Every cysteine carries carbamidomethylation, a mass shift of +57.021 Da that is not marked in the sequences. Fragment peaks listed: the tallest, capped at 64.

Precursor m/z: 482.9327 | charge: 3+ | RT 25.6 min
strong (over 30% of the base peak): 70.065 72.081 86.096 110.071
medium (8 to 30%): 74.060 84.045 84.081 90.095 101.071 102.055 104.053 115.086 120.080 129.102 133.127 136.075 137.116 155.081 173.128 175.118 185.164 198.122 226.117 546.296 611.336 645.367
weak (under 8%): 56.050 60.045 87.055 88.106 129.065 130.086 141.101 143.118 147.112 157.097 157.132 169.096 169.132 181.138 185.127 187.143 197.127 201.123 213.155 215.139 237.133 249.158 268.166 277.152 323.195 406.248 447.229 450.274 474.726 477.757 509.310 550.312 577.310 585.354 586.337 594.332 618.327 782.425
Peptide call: PQPGLTAHVVSAGGR
Est. probability: 99%
Next best: none in contention
Elemental formula: C62H103N21O19 | Theoretical neutral mass: 1445.7739 Da | Mass error: +1.6 ppm | Share of listed intensity explained: 61% | Bond coverage: 7 of 14 | Source protein: tRNA (34-2'-O)-methyltransferase regulator WDR6 (WDR6, Q9NNW5) | Protein positions: 794-808 | Precursor neutral mass: 1445.776 Da | Residues whose order the peaks leave open: P1-Q2, P3-L5, T6-A7, S11-G14
Marked peaks: 175.12 y1, 447.23 y5, 546.30 y6, 645.37 y7, 782.43 y8, 477.76 y10^2+, 611.34 y13^2+, 226.12 b2, 198.12 a2, 129.07 int AG, 155.08 int PG, 187.14 int LT-CO, 197.13 int LT-H2O, 215.14 int LT, 237.13 int HV, 268.17 int PGL, 577.31 int PGLTAH, 60.05 imm(S), 70.07 imm(P), 72.08 imm(V), 74.06 imm(T), 84.05 imm(Q-NH3), 86.10 imm(L/I), 101.07 imm(Q), 110.07 imm(H)

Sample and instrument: The sample was obtained from Homo sapiens. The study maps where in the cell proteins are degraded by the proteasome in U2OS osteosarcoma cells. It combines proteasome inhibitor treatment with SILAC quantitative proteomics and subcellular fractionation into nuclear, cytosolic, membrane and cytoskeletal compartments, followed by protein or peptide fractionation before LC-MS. Experimental condition: strain: U2OS; material: cells; method: SILAC labelling, Q Exactive. Fragmentation = HCD.